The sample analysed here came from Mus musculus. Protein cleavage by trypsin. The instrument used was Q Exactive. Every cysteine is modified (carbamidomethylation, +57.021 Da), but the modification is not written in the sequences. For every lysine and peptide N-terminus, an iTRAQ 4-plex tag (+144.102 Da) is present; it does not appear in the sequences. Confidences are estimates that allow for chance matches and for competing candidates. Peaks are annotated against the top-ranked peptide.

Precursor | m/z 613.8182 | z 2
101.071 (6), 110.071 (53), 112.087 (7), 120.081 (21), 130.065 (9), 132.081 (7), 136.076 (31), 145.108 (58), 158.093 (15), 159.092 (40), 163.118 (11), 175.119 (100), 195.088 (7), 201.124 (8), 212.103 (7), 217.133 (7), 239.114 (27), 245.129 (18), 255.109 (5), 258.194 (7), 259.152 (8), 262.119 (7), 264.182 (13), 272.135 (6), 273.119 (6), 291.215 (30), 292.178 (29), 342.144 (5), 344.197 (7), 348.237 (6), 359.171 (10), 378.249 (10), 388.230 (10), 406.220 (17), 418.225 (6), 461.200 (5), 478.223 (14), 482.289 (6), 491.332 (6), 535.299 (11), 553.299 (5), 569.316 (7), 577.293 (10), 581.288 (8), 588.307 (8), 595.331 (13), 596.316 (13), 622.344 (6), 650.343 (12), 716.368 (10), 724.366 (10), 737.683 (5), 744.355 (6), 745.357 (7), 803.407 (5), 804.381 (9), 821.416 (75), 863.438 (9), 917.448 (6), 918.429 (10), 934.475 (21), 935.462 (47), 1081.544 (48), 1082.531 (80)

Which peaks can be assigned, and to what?
175.119 -> y1 +R, 478.223 -> y4 +TSD, 577.293 -> y5 +V, 724.366 -> y6 +F, 821.416 -> y7 +P, 935.462 -> y8 +N, 292.178 -> b1 +F, 406.220 -> b2 +N, 650.343 -> b4 +PF, 158.093 -> y1-NH3, 272.135 -> y2-H2O, 273.119 -> y2-NH3, 359.171 -> y3-H2O, 461.200 -> y4-NH3, 803.407 -> y7-H2O, 804.381 -> y7-NH3, 917.448 -> y8-H2O, 918.429 -> y8-NH3, 264.182 -> a1, 622.344 -> a4, 344.197 -> internal PFV, 112.087 -> R-NH3 immonium, 120.081 -> F immonium, 145.108 -> cleaved tag

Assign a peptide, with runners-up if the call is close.
FNPFVTSDR (99%)

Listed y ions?
y1, y4, y5, y6, y7 and y8.

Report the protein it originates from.
Large ribosomal subunit protein uL24 (Rpl26, P61255), residues 3 to 11; the same sequence is also encoded elsewhere (other genes: 1).

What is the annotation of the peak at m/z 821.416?
The signal at m/z 821.416 is annotated y7: the last 7 residues (PFVTSDR), charge 1+.

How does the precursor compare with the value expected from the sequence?
The error is +0.4 ppm relative to the theoretical m/z of 613.8179.